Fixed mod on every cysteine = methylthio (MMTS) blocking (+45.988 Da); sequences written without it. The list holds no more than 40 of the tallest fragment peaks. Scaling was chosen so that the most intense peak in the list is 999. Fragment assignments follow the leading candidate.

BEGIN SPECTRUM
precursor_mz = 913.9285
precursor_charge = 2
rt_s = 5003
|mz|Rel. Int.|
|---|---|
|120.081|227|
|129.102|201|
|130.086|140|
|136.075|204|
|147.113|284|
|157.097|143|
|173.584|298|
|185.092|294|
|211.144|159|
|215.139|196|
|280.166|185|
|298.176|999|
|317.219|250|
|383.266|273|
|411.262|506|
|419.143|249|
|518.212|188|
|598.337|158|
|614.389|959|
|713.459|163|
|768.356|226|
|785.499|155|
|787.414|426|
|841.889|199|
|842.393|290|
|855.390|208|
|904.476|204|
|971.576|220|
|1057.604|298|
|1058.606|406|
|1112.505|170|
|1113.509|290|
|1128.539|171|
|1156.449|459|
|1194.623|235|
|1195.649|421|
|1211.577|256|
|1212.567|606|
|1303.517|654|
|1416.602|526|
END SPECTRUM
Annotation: y1 = 147.113; y3 = 317.219; y10 = 1156.449; y11 = 1303.517; y12 = 1416.602; b2 = 185.092; b3 = 298.176; b4 = 411.262; y1-H2O = 129.102; y1-NH3 = 130.086; b3-H2O = 280.166; a2 = 157.097; a4 = 383.266; immonium F = 120.081
Top hit: SPLIIFSDCNMENAVK 90%
Modifications: only the fixed ones
Share of listed intensity explained: 41%
Cleavages seen: 7 of 15
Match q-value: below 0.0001
Source protein: 4-trimethylaminobutyraldehyde dehydrogenase (Aldh9a1, Q9JLJ2)
Measured neutral mass: 1825.842 Da
Order not shown by the fragments: S1-P2, S7-N13, A14-V15

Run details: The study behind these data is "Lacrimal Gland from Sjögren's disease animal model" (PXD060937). Derived from Mus musculus. Sample conditions: material: lacrimal gland; strain: NOR/LtJ (NOD-derived); health: Sjögren's disease model (dry eye); time: 38 weeks of age; extract: urea lysate, S-Trap tryptic digest. Peptides were produced with trypsin as the protease. Fragmentation: HCD; instrument: Orbitrap Fusion ETD.